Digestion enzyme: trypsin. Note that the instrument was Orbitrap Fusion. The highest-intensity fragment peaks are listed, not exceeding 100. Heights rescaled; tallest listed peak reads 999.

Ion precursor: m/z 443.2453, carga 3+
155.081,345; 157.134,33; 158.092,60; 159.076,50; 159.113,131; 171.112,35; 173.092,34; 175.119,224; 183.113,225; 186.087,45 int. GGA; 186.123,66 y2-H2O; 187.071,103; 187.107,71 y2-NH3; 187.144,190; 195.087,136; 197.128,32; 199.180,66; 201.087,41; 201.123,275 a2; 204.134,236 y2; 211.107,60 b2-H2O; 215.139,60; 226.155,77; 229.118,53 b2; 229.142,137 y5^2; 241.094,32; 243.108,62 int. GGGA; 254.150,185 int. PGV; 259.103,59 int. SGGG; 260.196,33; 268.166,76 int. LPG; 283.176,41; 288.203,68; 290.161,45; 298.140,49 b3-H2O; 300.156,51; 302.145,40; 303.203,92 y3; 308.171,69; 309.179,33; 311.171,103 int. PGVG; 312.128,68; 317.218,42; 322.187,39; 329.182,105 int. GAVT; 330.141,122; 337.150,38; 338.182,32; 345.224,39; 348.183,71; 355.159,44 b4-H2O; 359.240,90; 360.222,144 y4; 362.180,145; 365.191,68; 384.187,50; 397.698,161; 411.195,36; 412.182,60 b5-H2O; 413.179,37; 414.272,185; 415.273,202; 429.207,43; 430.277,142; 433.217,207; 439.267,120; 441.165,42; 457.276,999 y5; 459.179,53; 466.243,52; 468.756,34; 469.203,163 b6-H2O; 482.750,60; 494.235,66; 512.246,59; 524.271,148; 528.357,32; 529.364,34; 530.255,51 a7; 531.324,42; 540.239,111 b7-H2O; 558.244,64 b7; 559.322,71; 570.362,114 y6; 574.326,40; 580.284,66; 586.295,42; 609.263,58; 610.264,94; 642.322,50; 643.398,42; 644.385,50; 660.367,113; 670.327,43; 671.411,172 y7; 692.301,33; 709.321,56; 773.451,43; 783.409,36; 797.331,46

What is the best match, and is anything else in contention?
EVSGGGAVTLPGVGK
Assignment confidence: 0.99

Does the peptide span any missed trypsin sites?
Zero.

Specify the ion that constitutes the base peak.
The identity of the m/z 457.276 peak is y5: the last 5 residues (PGVGK), charge 1+.

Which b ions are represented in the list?
b2 and b7.

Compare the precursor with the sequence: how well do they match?
The calculated value is m/z 443.2454, and the resulting error is -0.2 ppm.